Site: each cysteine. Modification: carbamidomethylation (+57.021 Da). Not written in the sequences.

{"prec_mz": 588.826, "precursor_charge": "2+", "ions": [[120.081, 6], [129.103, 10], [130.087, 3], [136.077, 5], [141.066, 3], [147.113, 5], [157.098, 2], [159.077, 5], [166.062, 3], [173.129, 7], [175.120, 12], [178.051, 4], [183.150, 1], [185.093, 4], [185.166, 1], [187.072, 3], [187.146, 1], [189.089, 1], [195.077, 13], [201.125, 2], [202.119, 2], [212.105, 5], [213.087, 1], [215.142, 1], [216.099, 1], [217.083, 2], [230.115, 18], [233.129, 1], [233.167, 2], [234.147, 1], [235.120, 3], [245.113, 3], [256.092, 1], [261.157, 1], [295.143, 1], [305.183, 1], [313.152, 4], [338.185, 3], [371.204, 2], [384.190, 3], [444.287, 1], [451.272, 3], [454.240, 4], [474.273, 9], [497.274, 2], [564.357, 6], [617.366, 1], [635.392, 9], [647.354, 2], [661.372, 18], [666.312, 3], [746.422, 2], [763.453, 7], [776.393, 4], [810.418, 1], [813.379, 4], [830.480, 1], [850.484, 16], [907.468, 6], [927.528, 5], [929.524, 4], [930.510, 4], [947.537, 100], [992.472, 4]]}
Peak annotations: 175.12 y1; 338.19 y2; 451.27 y3; 564.36 y4; 635.39 y5; 763.45 y6; 850.48 y7; 947.54 y8; 474.27 y8^2; 230.12 b2; 746.42 y6-17; 929.52 y8-18; 930.51 y8-17; 212.11 b2-18; 213.09 b2-17; 202.12 a2; 157.10 internal-PS-28; 185.09 internal-PS; 216.10 internal-SQ; 295.14 internal-QPS-18; 313.15 internal-QPS; 384.19 internal-PSQA; 497.27 internal-PSQAL; 136.08 Y immonium
ID: TQPSQALLYR
Match probability: 0.99
PTMs: none | Calculated mass: 1175.6299 Da | Matched intensity: 61% | Observed mass: 1175.637 Da | Residues whose order the peaks leave open: T1-Q2

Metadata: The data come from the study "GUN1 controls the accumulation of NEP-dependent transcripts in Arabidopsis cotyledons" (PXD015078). The sample under study is from Arabidopsis thaliana. The sample: strain: Col-0; genotype: wild type; material: seedlings (cotyledons); treatment: lincomycin; time: 6 days after sowing; extract: soluble protein fraction. The proteins underwent trypsin digestion. Spectra were acquired on Q Exactive.